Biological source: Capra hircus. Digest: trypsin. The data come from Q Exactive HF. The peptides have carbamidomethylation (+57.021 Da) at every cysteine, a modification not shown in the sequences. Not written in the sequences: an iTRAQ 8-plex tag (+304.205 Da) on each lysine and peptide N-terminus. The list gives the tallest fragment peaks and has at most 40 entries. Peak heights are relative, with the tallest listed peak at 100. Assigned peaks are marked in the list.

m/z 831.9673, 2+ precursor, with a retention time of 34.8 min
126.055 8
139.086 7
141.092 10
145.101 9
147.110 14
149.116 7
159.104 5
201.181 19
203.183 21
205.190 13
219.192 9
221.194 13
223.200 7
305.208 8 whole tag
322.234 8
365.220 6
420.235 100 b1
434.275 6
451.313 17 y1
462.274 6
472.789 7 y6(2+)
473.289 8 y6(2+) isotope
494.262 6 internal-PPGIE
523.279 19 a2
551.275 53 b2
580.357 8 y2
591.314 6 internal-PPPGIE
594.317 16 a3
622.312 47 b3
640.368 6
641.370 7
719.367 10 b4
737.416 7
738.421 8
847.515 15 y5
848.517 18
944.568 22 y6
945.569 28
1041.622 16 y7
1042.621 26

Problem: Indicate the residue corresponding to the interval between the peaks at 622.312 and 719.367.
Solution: The spacing comes out at 97.055. That corresponds to proline (P), residue mass 97.053.

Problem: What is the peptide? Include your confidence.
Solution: DMAPPPGIEK
Confidence: secure
Alternative assignments: nothing close

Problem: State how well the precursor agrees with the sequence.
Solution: The m/z calculates to 831.9709, so the error is -4.3 ppm.

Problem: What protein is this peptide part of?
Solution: Microtubule-associated protein (A0A8C2SFX4), residues 409 to 418 (shared; other genes: 8).